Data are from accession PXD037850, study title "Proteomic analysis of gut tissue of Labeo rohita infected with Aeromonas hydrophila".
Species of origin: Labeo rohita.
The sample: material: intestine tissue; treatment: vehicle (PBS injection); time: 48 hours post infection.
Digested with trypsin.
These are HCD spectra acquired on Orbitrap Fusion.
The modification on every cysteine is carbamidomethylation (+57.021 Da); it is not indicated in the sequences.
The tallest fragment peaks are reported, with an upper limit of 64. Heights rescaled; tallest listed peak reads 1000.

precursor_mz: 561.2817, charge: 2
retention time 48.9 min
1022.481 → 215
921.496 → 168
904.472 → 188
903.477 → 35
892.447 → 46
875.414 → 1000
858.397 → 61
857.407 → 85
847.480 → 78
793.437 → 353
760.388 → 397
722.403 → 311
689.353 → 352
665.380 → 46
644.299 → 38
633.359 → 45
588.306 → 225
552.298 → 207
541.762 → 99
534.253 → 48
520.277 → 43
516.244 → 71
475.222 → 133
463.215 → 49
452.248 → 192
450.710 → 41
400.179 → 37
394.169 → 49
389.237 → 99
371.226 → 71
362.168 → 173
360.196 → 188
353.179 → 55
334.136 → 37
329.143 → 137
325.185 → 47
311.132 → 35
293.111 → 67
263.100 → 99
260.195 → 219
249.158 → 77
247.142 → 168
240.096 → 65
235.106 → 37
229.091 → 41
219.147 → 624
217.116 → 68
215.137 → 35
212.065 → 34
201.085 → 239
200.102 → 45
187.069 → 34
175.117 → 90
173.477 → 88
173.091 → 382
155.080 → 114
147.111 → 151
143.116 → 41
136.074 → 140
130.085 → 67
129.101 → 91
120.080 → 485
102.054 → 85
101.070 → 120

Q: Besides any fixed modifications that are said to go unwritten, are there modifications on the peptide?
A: No.

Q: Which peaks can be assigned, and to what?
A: 175.117 -> y1, 360.196 -> y3, 475.222 -> y4, 588.306 -> y5, 689.353 -> y6, 760.388 -> y7, 875.414 -> y8, 1022.481 -> y9, 247.142 -> b2, 362.168 -> b3, 534.253 -> b5, 857.407 -> y8-H2O, 516.244 -> b5-H2O, 858.397 -> b8-H2O, 219.147 -> a2, 155.080 -> int. AT-H2O, 173.091 -> int. AT, 187.069 -> int. DA, 215.137 -> int. TL, 235.106 -> int. FD-CO, 263.100 -> int. FD, 334.136 -> int. FDA, 120.080 -> immonium F

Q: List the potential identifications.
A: VFDATLDNAR
Probability correct: 0.99

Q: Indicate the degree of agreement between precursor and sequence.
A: The calculated m/z is 561.2829, so the error is -2.2 ppm.

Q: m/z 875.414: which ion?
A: It is y8 at m/z 875.414: the last 8 residues (DATLDNAR), charge 1+.

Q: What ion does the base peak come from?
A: m/z 875.414 is y8: the last 8 residues (DATLDNAR), charge 1+.